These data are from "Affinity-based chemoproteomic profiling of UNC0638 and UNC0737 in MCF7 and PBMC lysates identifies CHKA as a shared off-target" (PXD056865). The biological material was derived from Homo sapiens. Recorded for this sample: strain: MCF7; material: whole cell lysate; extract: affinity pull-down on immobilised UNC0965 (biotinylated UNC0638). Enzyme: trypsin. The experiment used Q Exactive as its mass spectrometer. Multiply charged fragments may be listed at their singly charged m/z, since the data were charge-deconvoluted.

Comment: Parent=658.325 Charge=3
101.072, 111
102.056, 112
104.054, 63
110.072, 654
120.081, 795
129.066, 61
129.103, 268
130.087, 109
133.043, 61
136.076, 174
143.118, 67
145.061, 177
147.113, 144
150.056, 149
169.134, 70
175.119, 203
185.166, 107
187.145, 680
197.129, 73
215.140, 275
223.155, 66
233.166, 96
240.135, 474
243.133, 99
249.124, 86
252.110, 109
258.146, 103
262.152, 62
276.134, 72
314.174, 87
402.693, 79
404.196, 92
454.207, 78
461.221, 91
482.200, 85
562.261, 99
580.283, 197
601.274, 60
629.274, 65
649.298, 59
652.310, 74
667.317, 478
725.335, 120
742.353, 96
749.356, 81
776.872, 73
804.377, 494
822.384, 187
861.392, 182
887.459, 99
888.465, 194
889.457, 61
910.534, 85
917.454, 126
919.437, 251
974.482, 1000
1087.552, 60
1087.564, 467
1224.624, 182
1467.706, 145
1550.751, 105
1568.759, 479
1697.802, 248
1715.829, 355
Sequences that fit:
  [Carbamyl]-TLFTENHLGLHSGNFSR [90%]
Chemical formula: C86H129N27O27 | Monoisotopic mass: 1971.9551 Da | Matched intensity: 57% | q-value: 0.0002 | Protein match: Protein FAM83D (FAM83D, Q9H4H8) | Position in protein: 553-569 | Measured neutral mass: 1971.953 Da
Matched peaks:
| m/z | ion |
|---|---|
| 175.119 | y1 |
| 262.152 | y2 |
| 580.283 | y5 |
| 667.317 | y6 |
| 804.377 | y7 |
| 402.693 | y7(2+) |
| 917.454 | y8 |
| 974.482 | y9 |
| 1087.564 | y10 |
| 1224.624 | y11 |
| 1467.706 | y13 |
| 1568.759 | y14 |
| 1715.829 | y15 |
| 145.061 | b1 |
| 258.146 | b2 |
| 1550.751 | y14-H2O |
| 240.135 | b2-H2O |
| 249.124 | internal FT |
| 252.110 | internal NH |
| 482.200 | internal TENH |
| 102.056 | immonium E |
| 110.072 | immonium H |
| 120.081 | immonium F |